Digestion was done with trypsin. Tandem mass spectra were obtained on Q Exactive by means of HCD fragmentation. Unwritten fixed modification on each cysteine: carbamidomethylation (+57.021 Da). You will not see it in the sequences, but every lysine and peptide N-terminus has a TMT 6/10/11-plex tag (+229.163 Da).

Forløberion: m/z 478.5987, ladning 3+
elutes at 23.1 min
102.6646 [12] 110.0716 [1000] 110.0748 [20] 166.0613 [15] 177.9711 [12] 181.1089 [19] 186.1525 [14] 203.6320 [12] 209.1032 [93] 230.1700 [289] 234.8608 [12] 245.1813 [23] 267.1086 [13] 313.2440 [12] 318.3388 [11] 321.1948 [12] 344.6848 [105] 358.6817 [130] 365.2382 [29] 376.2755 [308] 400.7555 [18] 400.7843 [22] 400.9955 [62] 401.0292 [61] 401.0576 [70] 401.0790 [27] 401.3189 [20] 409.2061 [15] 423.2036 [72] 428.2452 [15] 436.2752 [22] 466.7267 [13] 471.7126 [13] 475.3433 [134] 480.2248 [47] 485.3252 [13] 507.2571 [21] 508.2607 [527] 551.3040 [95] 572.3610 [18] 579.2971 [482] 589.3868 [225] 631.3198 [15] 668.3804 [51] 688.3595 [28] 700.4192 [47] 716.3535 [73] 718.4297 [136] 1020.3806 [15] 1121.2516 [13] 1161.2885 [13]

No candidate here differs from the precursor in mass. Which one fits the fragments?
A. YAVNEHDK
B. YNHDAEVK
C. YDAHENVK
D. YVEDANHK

Final answer: C, YDAHENVK.

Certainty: 0.99
Annotated peaks:
m/z 110.0716: immonium H
m/z 508.2607: b2
m/z 579.2971: b3
m/z 376.2755: y1
m/z 230.1700: tag ion
m/z 589.3868: y3
m/z 718.4297: y4
m/z 475.3433: y2
m/z 358.6817: b4²⁺
m/z 551.3040: a3
m/z 209.1032: int. AH
m/z 716.3535: b4
m/z 423.2036: b5²⁺
m/z 700.4192: y4-H2O
m/z 480.2248: b6²⁺
m/z 365.2382: a1
m/z 688.3595: a4
m/z 181.1089: int. AH-CO
m/z 572.3610: y3-NH3
m/z 428.2452: y5²⁺
m/z 471.7126: b6-NH3²⁺
m/z 267.1086: int. HE